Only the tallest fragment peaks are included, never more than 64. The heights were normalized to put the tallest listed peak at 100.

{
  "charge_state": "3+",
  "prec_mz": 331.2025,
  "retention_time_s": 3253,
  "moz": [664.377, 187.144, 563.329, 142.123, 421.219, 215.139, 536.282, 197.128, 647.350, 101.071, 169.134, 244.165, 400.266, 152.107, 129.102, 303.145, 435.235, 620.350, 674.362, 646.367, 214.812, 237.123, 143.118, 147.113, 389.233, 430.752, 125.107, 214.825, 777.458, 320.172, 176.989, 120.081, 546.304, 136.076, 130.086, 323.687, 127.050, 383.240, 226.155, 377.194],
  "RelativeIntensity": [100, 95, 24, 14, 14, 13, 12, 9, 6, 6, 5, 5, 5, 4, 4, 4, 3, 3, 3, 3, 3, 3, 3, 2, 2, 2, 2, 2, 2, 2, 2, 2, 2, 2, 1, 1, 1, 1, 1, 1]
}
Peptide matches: {"LTITYRPK": "firm, 99%"}
Mods: none
Chemical formula: C46H78N12O12
Cleavages seen: 6 of 7
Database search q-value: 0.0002
Protein: PorB subunit of pyruvate:flavodoxin oxidoreductase (NAMH_0243, B9L7Q9)
Labelled peaks: {"129.102": "y(1)-H2O", "130.086": "y(1)-NH3", "136.076": "imm(Y)", "147.113": "y(1)", "187.144": "a(2)", "197.128": "b(2)-H2O", "215.139": "b(2)", "226.155": "y(2)-H2O", "244.165": "y(2)", "320.172": "internal YR", "323.687": "y(5)-H2O++", "383.240": "y(3)-NH3", "389.233": "y(6)++", "400.266": "y(3)", "421.219": "internal TYR", "430.752": "y(7)-H2O++", "546.304": "y(4)-NH3", "563.329": "y(4)", "646.367": "y(5)-H2O", "647.350": "y(5)-NH3", "664.377": "y(5)", "777.458": "y(6)"}

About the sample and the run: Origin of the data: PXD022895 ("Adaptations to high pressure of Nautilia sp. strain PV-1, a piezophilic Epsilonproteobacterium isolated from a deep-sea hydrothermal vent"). The specimen is from Nautilia sp. PV-1. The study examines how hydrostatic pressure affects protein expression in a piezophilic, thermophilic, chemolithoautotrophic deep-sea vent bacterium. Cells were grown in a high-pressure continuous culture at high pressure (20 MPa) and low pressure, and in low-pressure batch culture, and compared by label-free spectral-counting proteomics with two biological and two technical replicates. Conditions of this sample: strain: PV-1; material: cells; genome: NZ_CP026530. The proteins had been digested by trypsin. The measurements were made on Q Exactive HF.